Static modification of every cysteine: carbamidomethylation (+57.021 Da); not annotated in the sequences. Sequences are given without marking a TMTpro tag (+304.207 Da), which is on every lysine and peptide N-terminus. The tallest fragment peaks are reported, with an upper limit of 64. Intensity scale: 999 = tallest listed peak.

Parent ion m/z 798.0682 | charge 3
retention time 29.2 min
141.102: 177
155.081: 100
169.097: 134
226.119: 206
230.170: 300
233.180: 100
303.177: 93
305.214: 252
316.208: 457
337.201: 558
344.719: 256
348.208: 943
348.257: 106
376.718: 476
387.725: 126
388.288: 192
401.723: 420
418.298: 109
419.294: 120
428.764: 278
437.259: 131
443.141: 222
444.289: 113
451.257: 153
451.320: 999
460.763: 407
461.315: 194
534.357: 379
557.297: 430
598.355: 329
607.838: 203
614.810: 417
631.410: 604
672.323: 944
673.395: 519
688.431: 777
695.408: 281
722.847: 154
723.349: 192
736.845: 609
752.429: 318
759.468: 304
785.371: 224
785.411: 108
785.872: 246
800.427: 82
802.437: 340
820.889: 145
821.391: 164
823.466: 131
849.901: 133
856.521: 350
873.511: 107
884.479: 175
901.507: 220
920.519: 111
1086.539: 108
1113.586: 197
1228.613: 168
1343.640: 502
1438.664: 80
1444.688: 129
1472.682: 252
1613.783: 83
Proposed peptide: RPDEVPDDDEPAGPM(ox)K
Probability: 0.99
Modified residues: oxidation on M15
Elemental formula: C89[13C]14H164N22[15N]4O36S
Theoretical neutral mass: 2391.1873 Da
Error: -1.9 ppm
Backbone bonds with an ion: 13 of 15
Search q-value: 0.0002
Fragment ions: 141.102 (int(PA-CO)), 155.081 (int(GP)), 169.097 (int(PA)), 226.119 (int(PAG)), 305.214 (tag ion), 316.208 (y3-CH4SO++), 337.201 (b3++), 344.719 (y4-CH4SO++), 348.208 (y3++), 376.718 (y4++), 401.723 (b4++), 428.764 (y6-CH4SO++), 443.141 (int(PDDD)), 451.257 (b5++), 451.320 (y1), 460.763 (y6++), 461.315 (b1), 534.357 (y2-CH4SO), 557.297 (b7++), 598.355 (y2), 614.810 (b8++), 631.410 (y3-CH4SO), 672.323 (b9++), 673.395 (b3), 688.431 (y4-CH4SO), 695.408 (y3), 736.845 (b10++), 752.429 (y4), 759.468 (y5-CH4SO), 785.371 (b11++), 785.411 (b4-NH3), 785.872 (b11++ M+1), 802.437 (b4), 820.889 (b12++), 821.391 (b12++ M+1), 823.466 (y5), 856.521 (y6-CH4SO), 873.511 (a5), 884.479 (b5-NH3), 901.507 (b5), 920.519 (y6), 1113.586 (b7), 1228.613 (b8), 1343.640 (b9), 1444.688 (a10), 1472.682 (b10)

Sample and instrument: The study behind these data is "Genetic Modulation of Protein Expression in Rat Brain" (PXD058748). Sample species: Rattus norvegicus. Enzyme: trypsin. Recorded with HCD fragmentation (instrument: Orbitrap Fusion).